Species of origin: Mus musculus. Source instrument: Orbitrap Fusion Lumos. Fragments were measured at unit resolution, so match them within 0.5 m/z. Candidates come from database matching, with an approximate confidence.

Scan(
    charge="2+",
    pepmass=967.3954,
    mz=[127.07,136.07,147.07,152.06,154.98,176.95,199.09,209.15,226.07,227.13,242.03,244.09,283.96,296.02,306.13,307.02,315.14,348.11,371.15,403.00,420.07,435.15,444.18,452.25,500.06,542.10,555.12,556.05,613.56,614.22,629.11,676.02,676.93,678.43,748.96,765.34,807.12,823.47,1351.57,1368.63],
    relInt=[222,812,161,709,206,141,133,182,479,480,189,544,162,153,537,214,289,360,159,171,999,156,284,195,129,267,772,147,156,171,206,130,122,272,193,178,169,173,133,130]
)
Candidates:
1) GPSPEGSSSSES[Phospho]SPEHAPK (40%)
2) GPSPEGSSSS[Phospho]ESSPEHAPK (15%)
3) GPSPEGSSSSESS[Phospho]PEHAPK (10%)
4) GPSPEGSSS[Phospho]SESSPEHAPK (10%)
5) none of these (25%)
Neutral mass: 1932.776 Da
Marked peaks under the best match: a2 (127.07) | y1 (147.07) | b2 (154.98) | y2-H2O (226.07) | y2-NH3 (227.13) | b3 (242.03) | y2 (244.09) | y3 (315.14) | y4-NH3 (435.15) | y4 (452.25) | y6 (678.43) | y7 (765.34) | y14-H3PO4 (1368.63)